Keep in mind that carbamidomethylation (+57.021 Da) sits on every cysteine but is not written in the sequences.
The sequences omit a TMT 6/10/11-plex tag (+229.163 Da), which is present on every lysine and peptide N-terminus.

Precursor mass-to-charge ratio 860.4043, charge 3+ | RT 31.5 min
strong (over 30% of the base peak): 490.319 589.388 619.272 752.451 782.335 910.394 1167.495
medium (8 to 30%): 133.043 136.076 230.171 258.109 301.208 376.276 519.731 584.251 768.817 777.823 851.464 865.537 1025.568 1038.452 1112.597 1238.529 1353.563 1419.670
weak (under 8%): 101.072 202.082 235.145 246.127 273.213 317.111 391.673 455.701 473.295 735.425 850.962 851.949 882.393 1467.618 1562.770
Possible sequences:
1. NCDYQQEADNSCIYVNK | 99%
Modifications: only the fixed ones
Formula: C102[13C]8H169N27[15N]2O38S2
Precursor error: +3.0 ppm
Share of listed intensity explained: 81%
Backbone bonds with an ion: 14 of 16
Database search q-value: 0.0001
Measured neutral mass: 2578.191 Da
Residues whose order the peaks leave open: N1-D3
Matched peaks: {"imm Q": 101.072, "imm C(cam)": 133.043, "imm Y": 136.076, "int NS": 202.082, "intact tag": 230.171, "int QE": 258.109, "int DNS": 317.111, "y1": 376.276, "y2-NH3": 473.295, "y2": 490.319, "y3": 589.388, "b3": 619.272, "y4-NH3": 735.425, "y4": 752.451, "b4": 782.335, "y5": 865.537, "a5": 882.393, "b5": 910.394, "y6": 1025.568, "b6": 1038.452, "y7": 1112.597, "b7": 1167.495, "b8": 1238.529, "b9": 1353.563}

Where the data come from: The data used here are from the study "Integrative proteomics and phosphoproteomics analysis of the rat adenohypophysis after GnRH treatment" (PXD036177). The sample derives from Rattus norvegicus. Sample details: material: adenohypophysis; multiplexed conditions: negative control and GnRH (gonadorelin) treated. Digestion protease: trypsin. Fragmentation by HCD; spectra measured on Q Exactive HF.